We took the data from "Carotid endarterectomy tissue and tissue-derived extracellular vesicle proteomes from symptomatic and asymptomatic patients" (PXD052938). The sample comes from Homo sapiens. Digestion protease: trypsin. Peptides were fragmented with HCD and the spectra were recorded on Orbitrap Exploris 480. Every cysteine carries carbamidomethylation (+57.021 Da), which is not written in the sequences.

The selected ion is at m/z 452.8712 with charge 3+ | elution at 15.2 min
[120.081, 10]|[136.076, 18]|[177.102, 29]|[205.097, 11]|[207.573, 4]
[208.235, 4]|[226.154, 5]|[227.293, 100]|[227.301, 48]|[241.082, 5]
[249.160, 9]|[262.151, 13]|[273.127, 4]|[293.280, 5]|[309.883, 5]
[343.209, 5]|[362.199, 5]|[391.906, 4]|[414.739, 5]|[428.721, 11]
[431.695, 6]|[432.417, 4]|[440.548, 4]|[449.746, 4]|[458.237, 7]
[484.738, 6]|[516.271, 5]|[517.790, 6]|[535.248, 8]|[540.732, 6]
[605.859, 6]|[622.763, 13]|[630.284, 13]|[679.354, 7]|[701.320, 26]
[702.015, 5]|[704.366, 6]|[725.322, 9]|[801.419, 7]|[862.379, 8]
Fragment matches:
ion	m/z
y2 +SR	262.151
y5 +GTD	535.248
y6 +W(kyn)	725.322
y7 +H	862.379
y7(2+)	431.695
y9(2+) +AM(ox)	540.732
a2	249.160
Y immonium	136.076
What it could be:
- IYAM(ox)HW(kyn)GTDSR, probability 75%
Precursor neutral mass: 1355.592 Da